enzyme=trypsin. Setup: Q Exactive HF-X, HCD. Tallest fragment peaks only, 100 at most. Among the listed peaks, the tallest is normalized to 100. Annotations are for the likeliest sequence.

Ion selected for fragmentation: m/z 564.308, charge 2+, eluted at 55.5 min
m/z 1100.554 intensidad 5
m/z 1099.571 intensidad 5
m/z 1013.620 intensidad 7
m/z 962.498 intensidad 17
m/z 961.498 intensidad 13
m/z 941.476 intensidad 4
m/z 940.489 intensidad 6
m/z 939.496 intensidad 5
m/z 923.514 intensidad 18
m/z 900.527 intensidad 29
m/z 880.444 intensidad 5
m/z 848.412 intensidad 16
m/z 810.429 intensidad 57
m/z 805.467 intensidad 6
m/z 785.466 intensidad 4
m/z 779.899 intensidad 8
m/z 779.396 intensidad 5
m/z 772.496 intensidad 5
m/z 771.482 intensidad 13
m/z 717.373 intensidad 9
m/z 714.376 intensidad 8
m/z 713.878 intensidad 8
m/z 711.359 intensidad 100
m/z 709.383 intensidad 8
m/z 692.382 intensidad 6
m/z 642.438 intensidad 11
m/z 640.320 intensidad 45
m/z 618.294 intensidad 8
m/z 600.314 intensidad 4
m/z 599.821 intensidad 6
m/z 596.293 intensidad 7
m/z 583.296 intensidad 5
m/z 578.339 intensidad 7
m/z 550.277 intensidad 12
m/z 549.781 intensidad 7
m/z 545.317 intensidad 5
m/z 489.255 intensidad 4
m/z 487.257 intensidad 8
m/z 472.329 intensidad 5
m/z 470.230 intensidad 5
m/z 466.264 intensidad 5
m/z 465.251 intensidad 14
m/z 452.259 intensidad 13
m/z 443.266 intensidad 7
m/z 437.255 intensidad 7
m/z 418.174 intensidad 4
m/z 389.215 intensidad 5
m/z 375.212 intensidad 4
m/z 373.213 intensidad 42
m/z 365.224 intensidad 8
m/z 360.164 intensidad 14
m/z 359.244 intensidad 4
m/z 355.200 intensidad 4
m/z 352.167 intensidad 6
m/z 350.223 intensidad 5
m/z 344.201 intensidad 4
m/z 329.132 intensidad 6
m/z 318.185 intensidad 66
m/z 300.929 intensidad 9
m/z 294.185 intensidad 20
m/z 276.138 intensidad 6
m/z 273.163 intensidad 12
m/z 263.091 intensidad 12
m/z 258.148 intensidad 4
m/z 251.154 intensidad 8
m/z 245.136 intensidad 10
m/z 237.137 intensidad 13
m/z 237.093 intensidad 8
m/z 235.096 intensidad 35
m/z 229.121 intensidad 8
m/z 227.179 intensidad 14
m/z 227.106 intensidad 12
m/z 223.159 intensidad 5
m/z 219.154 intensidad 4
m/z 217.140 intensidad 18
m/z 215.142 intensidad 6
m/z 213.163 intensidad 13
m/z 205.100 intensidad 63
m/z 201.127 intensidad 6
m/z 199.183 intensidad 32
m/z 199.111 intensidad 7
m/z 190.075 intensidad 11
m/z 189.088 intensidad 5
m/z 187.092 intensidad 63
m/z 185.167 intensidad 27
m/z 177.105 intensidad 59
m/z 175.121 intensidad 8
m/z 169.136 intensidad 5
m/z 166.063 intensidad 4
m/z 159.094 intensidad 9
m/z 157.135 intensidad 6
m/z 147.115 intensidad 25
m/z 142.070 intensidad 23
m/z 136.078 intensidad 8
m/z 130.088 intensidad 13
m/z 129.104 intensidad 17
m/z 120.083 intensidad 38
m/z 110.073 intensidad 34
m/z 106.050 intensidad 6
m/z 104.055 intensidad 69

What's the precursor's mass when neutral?
It comes to 1126.601 Da, via (m/z − 1.00728) × 2.

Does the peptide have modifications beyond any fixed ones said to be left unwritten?
Modifications to report: none.

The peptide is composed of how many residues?
It contains 11 residues.

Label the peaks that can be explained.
{"711.359": "y7", "104.055": "imm M", "318.185": "b3", "205.100": "b2", "177.105": "a2", "810.429": "y8", "640.320": "y6", "120.083": "imm F", "185.167": "internal LV-CO", "147.115": "y1", "294.185": "y2", "923.514": "y9", "129.104": "y1-H2O", "130.088": "y1-NH3", "452.259": "y4", "213.163": "internal LV", "365.224": "y3", "583.296": "y5", "545.317": "b6"}

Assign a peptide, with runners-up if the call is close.
#1 GFLVAGMSAFK (prob. 99%)